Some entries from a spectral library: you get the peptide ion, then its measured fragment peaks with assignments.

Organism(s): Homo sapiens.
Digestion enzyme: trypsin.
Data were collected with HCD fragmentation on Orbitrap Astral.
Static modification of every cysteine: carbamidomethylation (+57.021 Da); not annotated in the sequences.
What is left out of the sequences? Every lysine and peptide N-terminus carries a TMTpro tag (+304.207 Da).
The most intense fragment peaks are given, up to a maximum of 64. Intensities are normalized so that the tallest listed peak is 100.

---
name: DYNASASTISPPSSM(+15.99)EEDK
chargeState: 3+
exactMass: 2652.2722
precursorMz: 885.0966
mzs: [110.071, 141.065, 156.076, 157.096, 185.093, 230.170, 257.124, 278.112, 284.159, 305.213, 325.212, 349.177, 369.175, 384.694, 410.693, 419.206, 420.240, 428.210, 440.728, 451.320, 454.723, 540.257, 564.329, 566.348, 583.312, 613.289, 621.795, 629.314, 638.319, 656.591, 670.318, 670.820, 677.414, 695.397, 696.367, 697.344, 713.836, 768.386, 776.482, 824.431, 825.325, 837.406, 847.420, 855.417, 876.936, 877.085, 879.431, 880.760, 907.471, 926.454, 976.490, 995.483, 1013.483, 1058.495, 1079.532, 1096.524, 1114.540, 1178.580, 1275.641, 1296.656, 1314.649, 1339.634, 1434.664, 1484.016]
intensities: [14, 20, 54, 22, 30, 14, 27, 14, 17, 22, 18, 32, 15, 55, 36, 100, 29, 24, 16, 45, 22, 18, 13, 43, 24, 13, 28, 17, 75, 20, 88, 90, 31, 19, 16, 99, 19, 59, 28, 41, 22, 35, 38, 27, 14, 15, 34, 21, 23, 49, 14, 32, 33, 15, 25, 42, 29, 25, 62, 16, 23, 31, 13, 18]
ann: [null, null, null, "int. SP-CO", "int. SP", null, null, "int. YN", null, "tag ion", null, null, "int. SPPS", null, null, null, "b_1", null, null, "y_1", null, null, null, "y_2", "b_2", "y_8-NH3++", "y_8++", null, "y_9-CH4SO++", null, "y_9++", "y_9++ isotope", null, "y_3", null, "b_3", "y_10++", "b_4", null, "y_4", null, "b_5-H2O", null, "b_5", null, null, "precursor-NH3+++", null, "y_5-CH4SO", "b_6", null, "b_7-H2O", "b_7", "y_6", null, "b_8-H2O", "b_8", "y_8-CH4SO", "y_9-CH4SO", "b_10-H2O", "b_10", "y_9", null, null]
Assignment confidence: 0.99

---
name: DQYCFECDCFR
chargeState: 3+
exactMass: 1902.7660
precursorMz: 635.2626
mzs: [110.071, 116.016, 120.080, 136.075, 175.118, 181.098, 244.090, 248.070, 280.110, 305.159, 305.213, 308.106, 322.187, 323.243, 325.172, 333.673, 334.181, 363.702, 364.171, 388.290, 404.122, 420.240, 436.095, 437.268, 462.183, 464.231, 465.191, 473.943, 482.217, 484.757, 512.300, 520.304, 526.276, 530.331, 547.296, 548.298, 580.271, 580.846, 589.342, 590.267, 597.246, 620.023, 627.299, 661.826, 683.368, 711.362, 728.382, 750.366, 757.275, 758.350, 762.424, 767.808, 780.384, 843.399, 854.371, 864.887, 868.303, 871.393, 886.315, 933.480, 994.599, 1033.388, 1081.361, 1193.415]
intensities: [11, 7, 60, 100, 22, 8, 5, 4, 19, 5, 5, 6, 6, 4, 6, 11, 6, 5, 4, 5, 6, 48, 6, 21, 5, 6, 5, 7, 32, 5, 5, 10, 4, 4, 8, 82, 7, 4, 4, 5, 8, 8, 4, 5, 10, 44, 5, 5, 28, 5, 4, 5, 11, 6, 5, 5, 20, 14, 23, 17, 5, 24, 5, 4]
ann: [null, null, "immonium F", "immonium Y", "y_1", null, null, null, "int. CF-CO", "y_2-NH3", "tag ion", "int. CF", "y_2", null, null, null, null, null, null, null, null, "b_1", "int. CDC", null, null, null, "y_3-NH3", null, "y_3", null, null, "a_2", null, null, null, "b_2", null, null, null, null, "y_4", null, null, null, "a_3", "b_3", null, null, "y_5", null, null, null, null, "a_4", "b_4-NH3", null, "y_6-H2O", "b_4", "y_6", null, null, "y_7", null, "y_8"]
Assignment confidence: 0.99